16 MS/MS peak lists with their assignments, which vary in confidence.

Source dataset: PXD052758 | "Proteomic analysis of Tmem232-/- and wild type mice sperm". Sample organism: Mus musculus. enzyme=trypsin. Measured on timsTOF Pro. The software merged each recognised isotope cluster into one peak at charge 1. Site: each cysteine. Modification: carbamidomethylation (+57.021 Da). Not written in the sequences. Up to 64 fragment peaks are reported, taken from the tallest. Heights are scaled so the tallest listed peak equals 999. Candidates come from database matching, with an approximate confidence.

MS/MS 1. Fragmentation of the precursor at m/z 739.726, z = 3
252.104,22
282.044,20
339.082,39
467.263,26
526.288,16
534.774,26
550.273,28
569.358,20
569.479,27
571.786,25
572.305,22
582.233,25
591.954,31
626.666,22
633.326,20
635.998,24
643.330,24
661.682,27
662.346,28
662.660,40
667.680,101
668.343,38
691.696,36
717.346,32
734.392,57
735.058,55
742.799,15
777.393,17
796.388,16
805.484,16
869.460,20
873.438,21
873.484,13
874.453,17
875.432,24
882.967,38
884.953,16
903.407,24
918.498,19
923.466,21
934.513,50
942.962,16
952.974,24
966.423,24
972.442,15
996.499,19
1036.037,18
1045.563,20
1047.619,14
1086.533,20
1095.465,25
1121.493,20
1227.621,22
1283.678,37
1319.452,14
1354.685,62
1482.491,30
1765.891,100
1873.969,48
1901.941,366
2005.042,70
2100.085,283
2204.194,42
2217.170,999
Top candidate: no peptide assigned

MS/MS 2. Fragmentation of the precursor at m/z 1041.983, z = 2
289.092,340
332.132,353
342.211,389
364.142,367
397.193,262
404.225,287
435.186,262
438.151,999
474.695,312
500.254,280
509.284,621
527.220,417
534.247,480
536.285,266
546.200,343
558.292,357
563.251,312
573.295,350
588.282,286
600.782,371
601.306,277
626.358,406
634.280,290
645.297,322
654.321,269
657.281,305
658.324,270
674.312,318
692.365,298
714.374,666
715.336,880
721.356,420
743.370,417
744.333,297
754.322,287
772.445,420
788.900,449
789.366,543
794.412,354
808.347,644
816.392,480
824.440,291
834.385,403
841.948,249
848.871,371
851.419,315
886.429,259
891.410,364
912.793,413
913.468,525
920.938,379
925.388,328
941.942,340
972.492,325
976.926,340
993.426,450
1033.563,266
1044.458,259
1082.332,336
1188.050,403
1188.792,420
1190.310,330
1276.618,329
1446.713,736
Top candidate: QAFTDVATGSLGQGLGAACGMA
Conf.: 65%
Other candidates: n/a
Peak identities: 438.15 [y4] | 563.25 [b5] | 645.30 [b6-NH3] | 715.34 [b7-H2O] | 816.39 [b8-H2O] | 834.39 [b8] | 891.41 [b9] | 1276.62 [b13] | 1446.71 [b15]

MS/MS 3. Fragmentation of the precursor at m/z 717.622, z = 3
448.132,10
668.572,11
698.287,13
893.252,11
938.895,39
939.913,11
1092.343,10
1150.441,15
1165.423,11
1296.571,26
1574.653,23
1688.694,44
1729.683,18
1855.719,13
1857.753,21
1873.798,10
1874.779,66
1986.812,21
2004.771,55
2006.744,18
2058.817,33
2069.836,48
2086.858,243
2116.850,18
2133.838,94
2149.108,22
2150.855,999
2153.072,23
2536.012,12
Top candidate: M[Oxidation]EWNYDAQVNAQQWADK with a calcium ion in place of two protons (+37.947 Da); the site is not settled
Conf.: 35%
Other candidates: n/a
Peak identities: 893.25 [b6] | 1092.34 [b8] | 1574.65 [y13] | 1688.69 [y14] | 1857.75 [y15-NH3] | 1874.78 [y15] | 1986.81 [y16-NH3] | 2004.77 [b16] | 2150.86 [precursor]

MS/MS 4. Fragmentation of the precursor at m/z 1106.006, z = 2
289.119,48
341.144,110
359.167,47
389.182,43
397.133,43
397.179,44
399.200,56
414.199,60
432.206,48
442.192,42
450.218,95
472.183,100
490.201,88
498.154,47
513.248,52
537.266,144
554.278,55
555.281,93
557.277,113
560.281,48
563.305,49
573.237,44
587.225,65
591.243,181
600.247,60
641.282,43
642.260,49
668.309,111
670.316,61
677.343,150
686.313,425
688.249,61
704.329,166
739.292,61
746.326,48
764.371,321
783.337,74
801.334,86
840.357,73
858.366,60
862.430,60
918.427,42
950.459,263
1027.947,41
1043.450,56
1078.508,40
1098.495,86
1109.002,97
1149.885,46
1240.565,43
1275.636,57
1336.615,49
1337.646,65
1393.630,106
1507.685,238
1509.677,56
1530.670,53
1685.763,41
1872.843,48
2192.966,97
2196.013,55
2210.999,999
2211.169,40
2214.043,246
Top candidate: GETAMTINGPW[Dioxidation]AWSNIDTSK
Conf.: 85%
Other candidates: n/a
Order not fixed by the main ion series: G1-M5, P10-A12, D17-K20
Peak identities: 341.14 [b4-H2O] | 432.21 [y4-H2O] | 450.22 [y4] | 472.18 [b5-H2O] | 490.20 [b5] | 563.31 [y5] | 573.24 [b6-H2O] | 591.24 [b6] | 677.34 [y6] | 686.31 [b7-H2O] | 704.33 [b7] | 764.37 [y7] | 801.33 [b8-NH3] | 858.37 [b9-NH3] | 918.43 [y16-NH3(2+)] | 950.46 [y8] | 1336.62 [y11] | 1393.63 [y12] | 1507.69 [y13] | 2211.00 [precursor]

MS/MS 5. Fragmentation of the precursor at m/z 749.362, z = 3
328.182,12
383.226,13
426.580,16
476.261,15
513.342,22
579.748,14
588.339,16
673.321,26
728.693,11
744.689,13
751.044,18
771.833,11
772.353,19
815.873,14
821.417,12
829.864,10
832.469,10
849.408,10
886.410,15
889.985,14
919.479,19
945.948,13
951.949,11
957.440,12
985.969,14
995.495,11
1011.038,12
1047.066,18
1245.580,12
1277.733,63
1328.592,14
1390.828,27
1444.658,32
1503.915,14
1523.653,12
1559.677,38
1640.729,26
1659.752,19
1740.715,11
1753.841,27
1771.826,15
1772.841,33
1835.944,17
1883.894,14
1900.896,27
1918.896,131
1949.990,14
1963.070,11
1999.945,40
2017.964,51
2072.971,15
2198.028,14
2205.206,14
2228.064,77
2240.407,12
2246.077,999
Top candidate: DIVFLVDGSSSLGPSNFNAIR and a calcium ion in place of two protons (+37.947 Da), position not fixed by the fragments
Conf.: 40%
Other candidates: n/a
Peak identities: 328.18 [b3] | 588.34 [b5] | 673.32 [y19(3+)] | 771.83 [y15-NH3(2+)] | 821.42 [y7] | 829.86 [y16(2+)] | 886.41 [y17(2+)] | 1328.59 [b13] | 1559.68 [y15] | 1640.73 [y16-H2O] | 1753.84 [y17-H2O] | 1771.83 [y17] | 1900.90 [y18-H2O] | 1918.90 [y18] | 1999.95 [y19-H2O] | 2017.96 [y19] | 2246.08 [precursor]

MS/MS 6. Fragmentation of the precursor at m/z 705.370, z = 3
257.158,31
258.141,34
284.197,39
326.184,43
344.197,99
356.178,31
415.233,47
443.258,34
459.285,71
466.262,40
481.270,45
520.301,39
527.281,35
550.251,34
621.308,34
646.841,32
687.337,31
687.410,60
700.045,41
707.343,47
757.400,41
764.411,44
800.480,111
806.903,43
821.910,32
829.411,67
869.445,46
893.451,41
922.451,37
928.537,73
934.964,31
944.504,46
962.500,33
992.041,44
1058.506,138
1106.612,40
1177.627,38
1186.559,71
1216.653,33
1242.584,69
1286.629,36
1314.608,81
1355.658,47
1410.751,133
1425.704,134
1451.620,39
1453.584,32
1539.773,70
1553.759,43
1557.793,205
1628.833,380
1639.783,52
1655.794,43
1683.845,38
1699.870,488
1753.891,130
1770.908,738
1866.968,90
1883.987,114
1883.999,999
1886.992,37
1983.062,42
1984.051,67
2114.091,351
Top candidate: MVLAAAGGVEHQQLLDLAQK, carrying a sodium ion in place of a proton (+21.982 Da) at an undetermined site
Conf.: 90%
Other candidates: n/a
Peak identities: 257.16 [y2-H2O] | 258.14 [y2-NH3] | 284.20 [int VLA] | 326.18 [b3-H2O] | 344.20 [b3] | 415.23 [b4] | 459.29 [y4] | 520.30 [y9-NH3(2+)] | 687.41 [y6] | 800.48 [y7] | 928.54 [y8] | 992.04 [y19(2+)] | 1058.51 [b11] | 1186.56 [b12] | 1286.63 [a13] | 1314.61 [b13] | 1539.77 [y14-H2O] | 1557.79 [y14] | 1628.83 [y15] | 1655.79 [b16] | 1699.87 [y16] | 1753.89 [y17-NH3] | 1770.91 [y17] | 1866.97 [y18-NH3] | 1884.00 [y18] | 1983.06 [y19] | 1984.05 [y19 13C] | 2114.09 [precursor]

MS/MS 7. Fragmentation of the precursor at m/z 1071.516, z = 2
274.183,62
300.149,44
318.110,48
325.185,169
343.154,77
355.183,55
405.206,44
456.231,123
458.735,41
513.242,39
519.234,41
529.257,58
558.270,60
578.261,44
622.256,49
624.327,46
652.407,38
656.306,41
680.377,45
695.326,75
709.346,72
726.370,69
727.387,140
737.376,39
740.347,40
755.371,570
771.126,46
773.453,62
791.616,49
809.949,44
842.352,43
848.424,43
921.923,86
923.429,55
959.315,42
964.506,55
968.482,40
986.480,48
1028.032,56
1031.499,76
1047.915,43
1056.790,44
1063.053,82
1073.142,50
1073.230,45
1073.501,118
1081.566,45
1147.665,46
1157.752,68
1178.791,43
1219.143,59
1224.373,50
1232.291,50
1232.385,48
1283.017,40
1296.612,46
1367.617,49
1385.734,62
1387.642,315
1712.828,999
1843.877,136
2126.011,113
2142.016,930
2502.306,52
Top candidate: not identified

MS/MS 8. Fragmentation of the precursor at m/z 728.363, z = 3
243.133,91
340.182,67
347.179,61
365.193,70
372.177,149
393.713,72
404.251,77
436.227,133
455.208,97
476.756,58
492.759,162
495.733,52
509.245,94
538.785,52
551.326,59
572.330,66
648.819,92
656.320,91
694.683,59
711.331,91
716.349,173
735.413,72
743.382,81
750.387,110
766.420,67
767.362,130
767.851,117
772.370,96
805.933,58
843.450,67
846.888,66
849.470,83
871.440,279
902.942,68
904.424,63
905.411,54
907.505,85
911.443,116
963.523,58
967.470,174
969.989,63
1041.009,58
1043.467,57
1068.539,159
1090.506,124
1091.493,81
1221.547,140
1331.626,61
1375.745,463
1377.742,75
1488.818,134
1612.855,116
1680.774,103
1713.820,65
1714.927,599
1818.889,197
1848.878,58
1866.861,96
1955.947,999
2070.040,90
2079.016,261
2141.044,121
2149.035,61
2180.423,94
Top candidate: no reliable match

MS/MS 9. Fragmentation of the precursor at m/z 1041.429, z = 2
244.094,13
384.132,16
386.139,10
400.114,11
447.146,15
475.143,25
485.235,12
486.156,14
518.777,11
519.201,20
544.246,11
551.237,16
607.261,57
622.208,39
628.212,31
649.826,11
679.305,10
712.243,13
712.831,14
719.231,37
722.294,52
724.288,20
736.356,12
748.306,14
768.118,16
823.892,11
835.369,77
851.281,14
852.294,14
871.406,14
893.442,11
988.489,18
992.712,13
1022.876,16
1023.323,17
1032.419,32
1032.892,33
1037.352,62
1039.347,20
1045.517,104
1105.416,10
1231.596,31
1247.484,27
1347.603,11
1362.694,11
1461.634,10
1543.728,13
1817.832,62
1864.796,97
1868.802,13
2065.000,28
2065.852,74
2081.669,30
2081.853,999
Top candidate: CGPCFNN[Deamidated]GEPILDGTNCR
Conf.: 80%
Other candidates: CGPCFN[Deamidated]NGEPILDGTNCR (prob. 10%)
The site of the modification is ambiguous.
Peak identities (best match): 447.15 [a4] | 475.14 [b4] | 519.20 [int PCFN] | 607.26 [y5] | 622.21 [b5] | 719.23 [b6-NH3] | 722.29 [y6] | 835.37 [y7] | 851.28 [b7] | 1032.42 [precursor-H2O(2+)] | 1037.35 [b9] | 1045.52 [y9] | 1231.60 [y11] | 1247.48 [b11] | 1864.80 [y16] | 2081.85 [precursor]

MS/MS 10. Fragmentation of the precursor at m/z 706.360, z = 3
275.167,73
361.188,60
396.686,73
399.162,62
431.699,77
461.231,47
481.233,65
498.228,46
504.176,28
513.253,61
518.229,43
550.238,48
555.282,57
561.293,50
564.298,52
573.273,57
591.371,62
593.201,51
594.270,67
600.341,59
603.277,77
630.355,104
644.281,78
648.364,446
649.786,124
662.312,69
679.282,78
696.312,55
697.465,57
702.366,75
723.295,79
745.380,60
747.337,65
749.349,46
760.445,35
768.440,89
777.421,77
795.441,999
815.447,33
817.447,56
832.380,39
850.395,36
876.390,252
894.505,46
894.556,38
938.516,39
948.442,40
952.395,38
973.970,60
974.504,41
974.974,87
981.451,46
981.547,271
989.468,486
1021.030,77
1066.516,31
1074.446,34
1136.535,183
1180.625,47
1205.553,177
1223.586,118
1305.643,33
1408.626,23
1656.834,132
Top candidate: AVIGD[Dehydrated]HGDEIFSVFGSPFLK
Conf.: 20%
Other candidates: AVIGDHGD[Dehydrated]EIFSVFGSPFLK (prob. 15%)
The site of the modification is ambiguous.
Peak identities (best match): 603.28 [b12-H2O(2+)] | 630.36 [y6-H2O] | 648.36 [y6] | 747.34 [b8] | 777.42 [y7-H2O] | 795.44 [y7] | 876.39 [b9] | 894.51 [y8] | 973.97 [y18(2+)] | 981.55 [y9] | 989.47 [b10] | 1136.54 [b11] | 1205.55 [b12-H2O] | 1223.59 [b12]

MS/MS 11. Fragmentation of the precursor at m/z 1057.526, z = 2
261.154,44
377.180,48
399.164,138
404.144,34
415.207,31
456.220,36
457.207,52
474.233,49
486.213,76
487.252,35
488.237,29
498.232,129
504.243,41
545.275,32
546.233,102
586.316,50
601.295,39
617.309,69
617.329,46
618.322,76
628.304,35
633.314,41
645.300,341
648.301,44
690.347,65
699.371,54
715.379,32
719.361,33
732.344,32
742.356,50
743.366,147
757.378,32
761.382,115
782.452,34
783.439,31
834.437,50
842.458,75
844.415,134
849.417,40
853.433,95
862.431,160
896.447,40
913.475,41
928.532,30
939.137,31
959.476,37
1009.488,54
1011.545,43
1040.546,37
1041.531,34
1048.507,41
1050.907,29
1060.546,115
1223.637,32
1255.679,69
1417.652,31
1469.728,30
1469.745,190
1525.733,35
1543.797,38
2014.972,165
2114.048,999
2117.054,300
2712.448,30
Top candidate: VPWDFPPDTTLLDLQN[Deamidated]NK
Conf.: 70%
Other candidates: VPWDFPPDTTLLDLQ[Deamidated]NNK (prob. 20%)
The site of the modification is ambiguous.
Peak identities (best match): 261.15 [y2] | 399.16 [int PWD] | 457.21 [int DFPP] | 498.23 [b4] | 504.24 [y4] | 546.23 [int PWDF] | 617.31 [a5] | 617.33 [y5] | 645.30 [b5] | 732.34 [y6] | 742.36 [b6] | 959.48 [y16(2+)] | 1048.51 [precursor-H2O(2+)] | 1469.75 [y13] | 2014.97 [y17] | 2114.05 [precursor]

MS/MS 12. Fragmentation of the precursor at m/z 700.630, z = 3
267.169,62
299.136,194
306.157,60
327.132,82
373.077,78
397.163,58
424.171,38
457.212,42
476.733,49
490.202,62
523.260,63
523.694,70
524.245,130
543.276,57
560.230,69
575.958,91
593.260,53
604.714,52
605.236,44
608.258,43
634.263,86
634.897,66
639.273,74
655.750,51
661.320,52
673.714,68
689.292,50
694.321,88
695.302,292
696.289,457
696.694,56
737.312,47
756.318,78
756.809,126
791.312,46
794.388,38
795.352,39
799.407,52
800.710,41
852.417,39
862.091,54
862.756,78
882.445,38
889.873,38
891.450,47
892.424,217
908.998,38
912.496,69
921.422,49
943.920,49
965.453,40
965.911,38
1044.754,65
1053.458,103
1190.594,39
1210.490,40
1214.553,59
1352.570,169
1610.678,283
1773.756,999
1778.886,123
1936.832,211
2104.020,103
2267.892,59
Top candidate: YYYVCHYCPVGN[Deamidated]YQGR
Conf.: 55%
Other candidates: YYYVCHYCPVGNYQ[Deamidated]GR (prob. 40%)
The site of the modification is ambiguous.
Peak identities (best match): 299.14 [a2] | 327.13 [b2] | 490.20 [b3] | 523.26 [y4] | 560.23 [int YVCH] | 605.24 [b8(2+)] | 695.30 [y6] | 756.32 [y12(2+)] | 794.39 [y7] | 891.45 [y8] | 1214.55 [y10] | 1610.68 [y13] | 1773.76 [y14] | 1936.83 [y15]

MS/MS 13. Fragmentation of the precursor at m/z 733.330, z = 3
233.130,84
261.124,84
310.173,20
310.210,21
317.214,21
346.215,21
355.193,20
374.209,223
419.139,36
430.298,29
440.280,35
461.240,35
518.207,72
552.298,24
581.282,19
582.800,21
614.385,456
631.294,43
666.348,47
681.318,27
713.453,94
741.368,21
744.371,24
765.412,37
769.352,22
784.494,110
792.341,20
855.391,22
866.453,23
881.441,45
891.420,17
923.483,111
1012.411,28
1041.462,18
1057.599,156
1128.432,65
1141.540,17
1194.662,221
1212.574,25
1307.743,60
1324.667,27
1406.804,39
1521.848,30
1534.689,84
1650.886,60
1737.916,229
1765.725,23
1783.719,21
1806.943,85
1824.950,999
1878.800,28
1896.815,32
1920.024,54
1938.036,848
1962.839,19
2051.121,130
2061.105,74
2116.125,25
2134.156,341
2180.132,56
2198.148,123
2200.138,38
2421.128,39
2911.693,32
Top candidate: TTVLLADM[Oxidation]NDFGTVNEIYK, carrying a calcium ion in place of two protons (+37.947 Da) at an undetermined site
Conf.: 40%
Other candidates: n/a
Peak identities: 310.17 [y2] | 374.21 [y6-H2O(2+)] | 552.30 [y4] | 666.35 [y5] | 765.41 [y6] | 866.45 [y7] | 923.48 [y8] | 1128.43 [b10] | 1765.73 [y15-H2O] | 1783.72 [y15] | 1878.80 [y16-H2O] | 1896.82 [y16]

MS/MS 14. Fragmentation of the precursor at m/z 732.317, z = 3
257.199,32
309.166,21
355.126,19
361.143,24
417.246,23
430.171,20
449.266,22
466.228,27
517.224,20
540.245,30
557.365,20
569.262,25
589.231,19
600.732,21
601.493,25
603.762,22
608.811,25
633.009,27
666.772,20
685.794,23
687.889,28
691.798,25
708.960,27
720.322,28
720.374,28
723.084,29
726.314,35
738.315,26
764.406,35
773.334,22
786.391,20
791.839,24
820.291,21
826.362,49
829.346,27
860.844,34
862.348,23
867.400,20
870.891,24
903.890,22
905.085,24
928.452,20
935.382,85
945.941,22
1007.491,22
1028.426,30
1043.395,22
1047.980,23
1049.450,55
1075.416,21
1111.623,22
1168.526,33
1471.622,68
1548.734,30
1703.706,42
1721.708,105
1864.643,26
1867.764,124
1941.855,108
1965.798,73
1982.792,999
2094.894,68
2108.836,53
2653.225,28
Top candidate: ETQTDSVSRYDSSSTSSSDR
Conf.: 25%
Other candidates: VIDFDENTALDDTEEGSFR and a sodium ion in place of a proton (+21.982 Da), position not fixed by the fragments (prob. 15%)
More than one peptide fits the precursor and some of the fragments.
Peak identities (best match): 726.31 [precursor-H2O(3+)] | 826.36 [y8] | 1028.43 [y10]

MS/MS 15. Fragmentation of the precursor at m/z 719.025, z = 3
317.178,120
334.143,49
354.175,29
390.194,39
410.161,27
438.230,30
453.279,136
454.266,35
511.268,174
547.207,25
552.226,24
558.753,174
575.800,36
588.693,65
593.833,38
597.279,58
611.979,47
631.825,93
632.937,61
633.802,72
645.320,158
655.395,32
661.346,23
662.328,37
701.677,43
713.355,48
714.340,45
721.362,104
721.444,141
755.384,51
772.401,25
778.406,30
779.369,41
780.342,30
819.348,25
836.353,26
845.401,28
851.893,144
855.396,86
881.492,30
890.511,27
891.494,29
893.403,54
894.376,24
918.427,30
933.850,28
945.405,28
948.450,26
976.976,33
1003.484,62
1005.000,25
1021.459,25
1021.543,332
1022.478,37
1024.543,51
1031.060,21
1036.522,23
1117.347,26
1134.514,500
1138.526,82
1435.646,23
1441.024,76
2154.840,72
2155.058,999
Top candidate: GPLGKPGLP[Oxidation]GMP[Oxidation]GADGPP[Oxidation]GHP[Oxidation]GK
Conf.: 25%
Other candidates: GPLGKP[Oxidation]GLPGMP[Oxidation]GADGPP[Oxidation]GHP[Oxidation]GK (prob. 10%)
The site of the modification is ambiguous.
Peak identities (best match): 317.18 [y3] | 438.23 [int PGLP[Oxidation]G] | 453.28 [b5] | 511.27 [y5] | 558.75 [y12-H2O(2+)] | 631.83 [b14(2+)] | 713.36 [precursor-NH3(3+)] | 721.36 [y7] | 851.89 [y18(2+)] | 890.51 [b10] | 893.40 [y9] | 1005.00 [b22(2+)] | 1021.46 [y11] | 1021.54 [b11] | 1134.51 [y12] | 1435.65 [y15] | 2155.06 [precursor]

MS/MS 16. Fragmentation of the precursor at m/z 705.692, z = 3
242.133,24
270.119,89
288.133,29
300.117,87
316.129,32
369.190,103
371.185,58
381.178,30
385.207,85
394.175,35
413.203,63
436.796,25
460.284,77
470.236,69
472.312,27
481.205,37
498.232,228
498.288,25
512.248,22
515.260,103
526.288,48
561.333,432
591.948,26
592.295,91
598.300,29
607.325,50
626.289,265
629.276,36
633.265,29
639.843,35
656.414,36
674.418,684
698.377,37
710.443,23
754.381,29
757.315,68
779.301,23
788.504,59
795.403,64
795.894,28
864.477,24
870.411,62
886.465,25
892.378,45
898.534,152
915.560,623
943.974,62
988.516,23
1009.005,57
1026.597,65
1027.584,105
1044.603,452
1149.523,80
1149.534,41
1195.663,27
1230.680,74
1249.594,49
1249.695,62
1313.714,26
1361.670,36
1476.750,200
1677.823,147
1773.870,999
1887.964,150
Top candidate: VEIPSDLLVGSIIEFSCSK with a sodium ion in place of a proton (+21.982 Da); the site is not settled
Conf.: 90%
Other candidates: n/a
Peak identities: 300.12 [int PSD] | 394.18 [y3] | 413.20 [int IPSD] | 481.21 [y4] | 526.29 [b5] | 779.30 [y6] | 795.40 [y14(2+)] | 892.38 [y7] | 943.97 [y17(2+)] | 1149.52 [y10] | 1361.67 [y12] | 1773.87 [y16]